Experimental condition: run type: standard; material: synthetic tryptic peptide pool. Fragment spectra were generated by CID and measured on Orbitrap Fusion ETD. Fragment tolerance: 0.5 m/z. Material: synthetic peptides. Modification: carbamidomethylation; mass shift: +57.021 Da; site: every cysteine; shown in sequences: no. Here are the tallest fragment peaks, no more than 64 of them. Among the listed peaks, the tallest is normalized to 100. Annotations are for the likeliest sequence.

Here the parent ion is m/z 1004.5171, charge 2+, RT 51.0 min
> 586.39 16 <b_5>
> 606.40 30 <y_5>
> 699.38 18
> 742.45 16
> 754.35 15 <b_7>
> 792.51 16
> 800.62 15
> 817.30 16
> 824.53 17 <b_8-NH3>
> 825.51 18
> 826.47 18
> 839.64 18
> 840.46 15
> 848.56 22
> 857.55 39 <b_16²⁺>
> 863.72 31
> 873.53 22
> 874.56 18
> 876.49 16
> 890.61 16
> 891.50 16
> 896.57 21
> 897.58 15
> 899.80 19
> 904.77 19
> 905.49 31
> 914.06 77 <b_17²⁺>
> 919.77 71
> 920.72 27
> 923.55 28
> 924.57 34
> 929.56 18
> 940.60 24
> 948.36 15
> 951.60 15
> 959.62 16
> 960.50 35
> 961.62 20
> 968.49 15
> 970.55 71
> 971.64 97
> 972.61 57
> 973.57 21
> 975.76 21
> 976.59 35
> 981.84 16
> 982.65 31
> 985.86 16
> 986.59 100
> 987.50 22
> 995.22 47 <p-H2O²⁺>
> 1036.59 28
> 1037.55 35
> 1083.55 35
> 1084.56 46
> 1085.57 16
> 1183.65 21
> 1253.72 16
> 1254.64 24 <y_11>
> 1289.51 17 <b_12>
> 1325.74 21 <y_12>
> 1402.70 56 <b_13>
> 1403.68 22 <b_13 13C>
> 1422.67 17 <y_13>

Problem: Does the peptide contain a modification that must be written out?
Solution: No, none.

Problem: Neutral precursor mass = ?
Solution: 2007.020 Da. Working: subtract the proton mass 1.00728 from the m/z, then multiply by 2.

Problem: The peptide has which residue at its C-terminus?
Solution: Y, tyrosine.

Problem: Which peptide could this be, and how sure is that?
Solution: ITKNEPASADDFLPTLIY
Probability: 0.98

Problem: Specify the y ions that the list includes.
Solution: y5, y11, y12 and y13.

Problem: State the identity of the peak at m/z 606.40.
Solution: The peak at m/z 606.40 is the ion y_5, which here means the last 5 residues (PTLIY), charge 1+.

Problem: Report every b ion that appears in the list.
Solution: b5, b7, b12, b13, b16 and b17.